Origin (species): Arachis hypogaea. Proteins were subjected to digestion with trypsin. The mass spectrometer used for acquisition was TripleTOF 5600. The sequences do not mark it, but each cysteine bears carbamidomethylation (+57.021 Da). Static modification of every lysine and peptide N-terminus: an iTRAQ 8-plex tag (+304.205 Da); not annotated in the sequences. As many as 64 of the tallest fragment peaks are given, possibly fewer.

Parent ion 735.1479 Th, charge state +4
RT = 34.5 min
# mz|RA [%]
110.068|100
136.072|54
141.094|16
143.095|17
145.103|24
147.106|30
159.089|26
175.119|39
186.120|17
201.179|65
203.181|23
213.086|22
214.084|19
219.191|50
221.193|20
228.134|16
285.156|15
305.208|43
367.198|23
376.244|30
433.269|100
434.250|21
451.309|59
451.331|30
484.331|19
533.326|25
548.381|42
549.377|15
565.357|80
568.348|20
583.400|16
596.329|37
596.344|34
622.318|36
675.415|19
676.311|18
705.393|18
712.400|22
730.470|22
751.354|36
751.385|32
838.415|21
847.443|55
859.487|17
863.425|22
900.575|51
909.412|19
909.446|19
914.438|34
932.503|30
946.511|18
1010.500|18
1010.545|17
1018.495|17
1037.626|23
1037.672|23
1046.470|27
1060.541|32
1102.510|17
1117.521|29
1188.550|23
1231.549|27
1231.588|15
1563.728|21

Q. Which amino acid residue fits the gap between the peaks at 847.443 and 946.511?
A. Difference 99.068, in line with valine (V) (residue mass 99.068).

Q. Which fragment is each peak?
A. 175.119 = y1, 484.331 = y4, 583.400 = y5, 730.470 = y6, 900.575 = y8, 1037.626 = y9, 433.269 = b1, 596.329 = b2, 367.198 = b3^2, 847.443 = b4, 946.511 = b5, 1060.541 = b6, 1010.500 = b15-18^2, 568.348 = a2, 705.393 = a3, 285.156 = internal NVA

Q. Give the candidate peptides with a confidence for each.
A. QYHNVNINVAVQTDHGLFVPVIR, 0.99

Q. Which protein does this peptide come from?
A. Acetyltransferase component of pyruvate dehydrogenase complex (Ahy_B09g095838, A0A444XGN0), residues 400 to 422; it is shared, with other genes numbering 1.

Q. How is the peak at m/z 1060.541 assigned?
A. m/z 1060.541, ion b6, the first 6 residues (QYHNVN), charge 1+.